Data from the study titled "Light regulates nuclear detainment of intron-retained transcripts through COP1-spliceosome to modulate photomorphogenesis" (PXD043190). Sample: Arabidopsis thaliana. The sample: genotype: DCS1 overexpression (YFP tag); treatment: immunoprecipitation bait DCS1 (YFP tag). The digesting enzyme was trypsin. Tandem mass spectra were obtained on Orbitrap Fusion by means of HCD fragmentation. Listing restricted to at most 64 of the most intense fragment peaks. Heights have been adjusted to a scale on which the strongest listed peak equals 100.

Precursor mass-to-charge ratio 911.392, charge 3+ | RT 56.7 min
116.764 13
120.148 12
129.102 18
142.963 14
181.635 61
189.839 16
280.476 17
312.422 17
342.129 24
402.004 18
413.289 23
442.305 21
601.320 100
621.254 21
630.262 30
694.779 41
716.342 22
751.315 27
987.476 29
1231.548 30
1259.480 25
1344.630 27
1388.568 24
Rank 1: EKQNRDDEEDEIDEGDVDPEDLK (90%)
Matched intensity: 62%
Peak assignments:
116.764 13 n/a
120.148 12 n/a
129.102 18 y1-H2O+
142.963 14 n/a
181.635 61 n/a
189.839 16 n/a
280.476 17 n/a
312.422 17 n/a
342.129 24 int. DPE
402.004 18 n/a
413.289 23 n/a
442.305 21 n/a
601.320 100 y5+
621.254 21 b10-H2O++
630.262 30 b10++
694.779 41 b11++
716.342 22 y6+
751.315 27 b12++
987.476 29 y9+
1231.548 30 y11+
1259.480 25 n/a
1344.630 27 y12+
1388.568 24 b11+